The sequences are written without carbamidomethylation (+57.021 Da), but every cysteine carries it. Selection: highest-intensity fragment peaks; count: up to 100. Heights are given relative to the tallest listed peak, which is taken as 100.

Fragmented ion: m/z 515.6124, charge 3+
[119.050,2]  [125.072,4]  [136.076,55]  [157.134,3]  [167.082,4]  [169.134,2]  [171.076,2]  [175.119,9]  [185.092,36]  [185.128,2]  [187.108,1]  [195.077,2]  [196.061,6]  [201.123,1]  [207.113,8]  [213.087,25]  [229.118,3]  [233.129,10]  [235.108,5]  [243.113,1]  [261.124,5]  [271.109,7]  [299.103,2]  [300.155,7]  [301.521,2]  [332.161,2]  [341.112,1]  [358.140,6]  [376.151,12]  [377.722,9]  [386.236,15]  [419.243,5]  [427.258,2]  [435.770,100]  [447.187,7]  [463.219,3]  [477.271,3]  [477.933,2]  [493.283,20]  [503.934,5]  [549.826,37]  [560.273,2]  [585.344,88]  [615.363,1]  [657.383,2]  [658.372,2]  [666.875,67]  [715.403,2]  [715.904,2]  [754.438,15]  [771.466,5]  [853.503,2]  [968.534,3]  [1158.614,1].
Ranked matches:
* DPYALDVPVRPFR	0.99
Modifications: none; Elemental formula: C72H109N19O19; Theoretical neutral mass: 1543.8147 Da; Error: +0.4 ppm; Share of listed intensity explained: 93%; Bond coverage: 9 of 12
Matched peaks:
435.770 y(7)++
585.344 y(10)++
666.875 y(11)++
136.076 imm Y
549.826 y(9)++
185.092 a(2)
213.087 b(2)
493.283 y(8)++
754.438 y(6)-NH3
386.236 y(6)++
376.151 b(3)
233.129 PY-CO internal
377.722 y(6)-NH3++
175.119 y(1)
207.113 YA-CO internal
300.155 ALD internal
447.187 b(4)
358.140 b(3)-H2O
235.108 YA internal
771.466 y(6)
261.124 PY internal
419.243 y(3)
477.271 y(12)+++
968.534 y(8)-NH3
463.219 YALD internal
157.134 AL-CO internal
229.118 LD internal
332.161 PYA internal
427.258 y(7)-NH3++
715.904 y(12)++ M+1
195.077 b(2)-H2O
560.273 b(5)
715.403 y(12)++
657.383 y(5)-NH3
185.128 AL internal
853.503 y(7)-NH3
201.123 LD-CO internal

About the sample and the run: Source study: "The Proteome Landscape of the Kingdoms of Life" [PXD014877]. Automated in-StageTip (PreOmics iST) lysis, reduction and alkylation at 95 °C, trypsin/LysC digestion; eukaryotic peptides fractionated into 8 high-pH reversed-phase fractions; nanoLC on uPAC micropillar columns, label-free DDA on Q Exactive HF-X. Recorded for this sample: organism: Gallus gallus; fraction: high-pH fraction 7. Peptides were generated by digestion with trypsin. Note that fragmentation was by HCD.